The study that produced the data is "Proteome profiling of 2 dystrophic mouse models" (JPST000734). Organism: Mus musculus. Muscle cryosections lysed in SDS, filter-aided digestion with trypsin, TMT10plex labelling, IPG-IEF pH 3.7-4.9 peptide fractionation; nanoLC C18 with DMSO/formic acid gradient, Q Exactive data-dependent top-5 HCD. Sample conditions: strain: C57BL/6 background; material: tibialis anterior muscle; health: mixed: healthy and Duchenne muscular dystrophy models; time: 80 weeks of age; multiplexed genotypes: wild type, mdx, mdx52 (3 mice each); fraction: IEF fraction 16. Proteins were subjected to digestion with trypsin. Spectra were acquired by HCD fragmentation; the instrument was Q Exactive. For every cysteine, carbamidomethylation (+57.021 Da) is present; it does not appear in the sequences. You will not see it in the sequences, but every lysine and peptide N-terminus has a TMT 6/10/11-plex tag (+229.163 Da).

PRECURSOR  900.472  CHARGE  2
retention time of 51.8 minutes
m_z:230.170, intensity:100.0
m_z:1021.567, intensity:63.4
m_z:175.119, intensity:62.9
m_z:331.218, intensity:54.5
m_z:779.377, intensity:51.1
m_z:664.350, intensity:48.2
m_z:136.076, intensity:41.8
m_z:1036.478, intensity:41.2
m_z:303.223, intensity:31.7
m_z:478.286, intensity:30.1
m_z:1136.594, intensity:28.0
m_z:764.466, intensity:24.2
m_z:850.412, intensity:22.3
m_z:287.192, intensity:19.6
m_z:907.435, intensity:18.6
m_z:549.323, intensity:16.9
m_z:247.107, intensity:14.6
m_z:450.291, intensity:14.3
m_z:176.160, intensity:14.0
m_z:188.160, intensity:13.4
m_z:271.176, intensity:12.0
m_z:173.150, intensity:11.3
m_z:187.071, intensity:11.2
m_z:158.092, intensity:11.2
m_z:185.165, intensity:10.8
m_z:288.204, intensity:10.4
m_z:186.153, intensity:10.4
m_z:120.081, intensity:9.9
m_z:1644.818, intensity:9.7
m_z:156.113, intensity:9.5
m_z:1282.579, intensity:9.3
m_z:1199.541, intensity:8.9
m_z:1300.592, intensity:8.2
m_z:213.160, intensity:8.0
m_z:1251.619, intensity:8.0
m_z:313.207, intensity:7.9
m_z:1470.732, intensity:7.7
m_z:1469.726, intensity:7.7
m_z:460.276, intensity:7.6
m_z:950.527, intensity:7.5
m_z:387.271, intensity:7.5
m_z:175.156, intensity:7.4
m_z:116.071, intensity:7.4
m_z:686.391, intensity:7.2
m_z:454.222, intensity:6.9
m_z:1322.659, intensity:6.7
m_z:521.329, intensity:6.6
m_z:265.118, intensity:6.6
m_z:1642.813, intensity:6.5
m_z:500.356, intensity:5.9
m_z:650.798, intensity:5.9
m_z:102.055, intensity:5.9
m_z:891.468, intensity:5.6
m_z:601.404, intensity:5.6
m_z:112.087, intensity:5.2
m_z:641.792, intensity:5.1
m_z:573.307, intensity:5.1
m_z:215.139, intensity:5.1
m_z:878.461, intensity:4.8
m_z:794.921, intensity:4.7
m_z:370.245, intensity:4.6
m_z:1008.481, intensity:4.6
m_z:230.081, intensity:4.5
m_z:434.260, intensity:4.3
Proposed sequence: TFADDAGEYTIVIR, confident
Mods: only the fixed ones
Elemental formula: C78[13C]4H127N18[15N]O26
Monoisotopic mass: 1798.9304 Da
Cleavages seen: 13 of 13
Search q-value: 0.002
Protein match: Titin (Ttn, A2ASS6)
Species: Mus musculus
Precursor neutral mass: 1798.929 Da
Residues the ladder does not order: none
Fragment ions: 175.119 y1, 288.204 y2, 387.271 y3, 500.356 y4, 601.404 y5, 764.466 y6, 950.527 y8, 1021.567 y9, 1136.594 y10, 1251.619 y11, 1322.659 y12, 1469.726 y13, 331.218 b1, 478.286 b2, 549.323 b3, 664.350 b4, 779.377 b5, 850.412 b6, 907.435 b7, 1036.478 b8, 1199.541 b9, 1300.592 b10, 158.092 y1-17, 271.176 y2-17, 370.245 y3-17, 460.276 b2-18, 1282.579 b10-18, 303.223 a1, 450.291 a2, 521.329 a3, 1008.481 a8, 891.468 precursor-18(2+), 185.165 IV-28 internal, 187.071 AD internal, 213.160 IV internal, 215.139 TI internal, 247.107 YT-18 internal, 265.118 YT internal, 102.055 imm(E), 112.087 imm(R-17), 120.081 imm(F), 136.076 imm(Y), 230.170 cleaved tag, 1470.732 y13 iso1